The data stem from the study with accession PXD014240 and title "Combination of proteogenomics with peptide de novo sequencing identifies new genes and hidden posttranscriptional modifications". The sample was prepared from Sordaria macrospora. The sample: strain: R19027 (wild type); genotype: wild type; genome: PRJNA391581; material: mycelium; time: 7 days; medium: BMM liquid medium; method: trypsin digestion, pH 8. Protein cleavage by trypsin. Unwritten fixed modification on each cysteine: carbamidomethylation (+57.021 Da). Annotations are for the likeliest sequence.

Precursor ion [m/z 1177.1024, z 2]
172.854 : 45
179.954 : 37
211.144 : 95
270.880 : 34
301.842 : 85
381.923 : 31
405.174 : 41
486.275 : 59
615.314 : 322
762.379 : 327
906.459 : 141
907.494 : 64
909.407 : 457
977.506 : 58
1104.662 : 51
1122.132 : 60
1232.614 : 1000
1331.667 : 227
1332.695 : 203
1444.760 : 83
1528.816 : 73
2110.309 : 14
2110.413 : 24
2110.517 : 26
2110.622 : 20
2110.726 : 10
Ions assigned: y8+ = 906.459, y9+ +A = 977.506, y12+ +PSA = 1232.614, y14+ +IV = 1444.760, b2+ +[Delta:H(2)C(2)]-LA = 211.144, b4+ +FQ = 486.275, b5+ +E = 615.314, b6+ +F = 762.379, b7+ +M[Oxidation] = 909.407, internal FQE = 405.174
Best hit: [Delta:H(2)C(2)]-LAFQEFM[Oxidation]IVPSAAPSFSEALR
Match confidence: weak, 40%
Could also be: none